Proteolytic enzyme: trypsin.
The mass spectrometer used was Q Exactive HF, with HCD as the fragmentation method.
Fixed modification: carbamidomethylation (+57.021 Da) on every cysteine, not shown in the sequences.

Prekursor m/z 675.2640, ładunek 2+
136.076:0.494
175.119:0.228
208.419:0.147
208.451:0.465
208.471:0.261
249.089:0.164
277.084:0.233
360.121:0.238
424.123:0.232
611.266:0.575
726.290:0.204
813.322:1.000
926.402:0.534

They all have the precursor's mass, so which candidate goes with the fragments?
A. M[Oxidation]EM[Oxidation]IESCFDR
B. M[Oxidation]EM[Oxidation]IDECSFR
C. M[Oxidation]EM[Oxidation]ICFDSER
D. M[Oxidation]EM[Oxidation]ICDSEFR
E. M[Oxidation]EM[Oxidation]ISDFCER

E, which is M[Oxidation]EM[Oxidation]ISDFCER. The matched b and y ions number 5 for A, 5 for B, 5 for C, 5 for D and 7 for E.

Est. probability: 99%
Peak identities:
mz,ion
175.119,y1
249.089,a2
277.084,b2
360.121,b3-CH4SO
424.123,b3
611.266,y4
726.290,y5
813.322,y6
926.402,y7